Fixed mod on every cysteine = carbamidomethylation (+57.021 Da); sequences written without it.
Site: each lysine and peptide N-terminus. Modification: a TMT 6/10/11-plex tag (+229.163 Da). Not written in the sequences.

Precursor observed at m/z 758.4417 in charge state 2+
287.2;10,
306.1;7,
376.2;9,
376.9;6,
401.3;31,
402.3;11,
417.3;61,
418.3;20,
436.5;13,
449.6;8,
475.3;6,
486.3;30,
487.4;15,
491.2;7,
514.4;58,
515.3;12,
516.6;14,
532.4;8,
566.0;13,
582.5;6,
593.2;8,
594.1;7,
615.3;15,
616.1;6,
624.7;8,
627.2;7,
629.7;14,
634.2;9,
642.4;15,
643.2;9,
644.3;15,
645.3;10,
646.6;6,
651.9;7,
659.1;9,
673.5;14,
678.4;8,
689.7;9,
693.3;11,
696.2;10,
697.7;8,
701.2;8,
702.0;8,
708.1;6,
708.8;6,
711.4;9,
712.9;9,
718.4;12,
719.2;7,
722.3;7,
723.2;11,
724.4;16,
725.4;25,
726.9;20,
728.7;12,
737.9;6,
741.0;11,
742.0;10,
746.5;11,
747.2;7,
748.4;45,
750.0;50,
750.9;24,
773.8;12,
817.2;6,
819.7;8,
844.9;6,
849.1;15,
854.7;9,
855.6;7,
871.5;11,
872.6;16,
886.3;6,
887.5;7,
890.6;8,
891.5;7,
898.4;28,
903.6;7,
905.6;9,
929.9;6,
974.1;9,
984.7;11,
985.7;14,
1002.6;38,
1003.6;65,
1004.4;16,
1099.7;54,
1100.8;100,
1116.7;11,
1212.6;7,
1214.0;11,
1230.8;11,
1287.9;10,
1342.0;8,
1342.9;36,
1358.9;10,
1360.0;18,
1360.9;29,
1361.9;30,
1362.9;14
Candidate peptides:
#1 GNLPIFLDLER, 99%
Calculated monoisotopic mass: 1514.8660 Da
Matched intensity: 25%
Cleavages seen: 8 of 10
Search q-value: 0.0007
Protein match: Methyltransferase FkbM domain-containing protein (PAPYR_5909, A0ABQ8ULJ6)
Residues: 1361-1371
Taxon: Paratrimastix pyriformis
Measured neutral mass: 1514.869 Da
Order not fixed by the main ion series: L9-R11
Marked peaks: 417.3 y3 | 514.4 b3 | 1099.7 b8 | 1002.6 y8 | 401.3 b2 | 486.3 a3 | 418.3 y3 M+1 | 724.4 b5 | 515.3 b3 M+1 | 402.3 b2 M+1 | 871.5 b6 | 984.7 b7 | 287.2 b1 | 905.6 y7 | 532.4 y4 | 887.5 y7-H2O

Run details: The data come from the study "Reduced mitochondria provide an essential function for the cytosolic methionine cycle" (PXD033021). Species of origin: Paratrimastix pyriformis. The sample: material: cells; tmt channels: differential centrifugation subcellular fractions (LOPIT). Proteins were proteolysed with trypsin. Recorded with CID fragmentation (instrument: Orbitrap Fusion). Fragment tolerance: 0.5 m/z.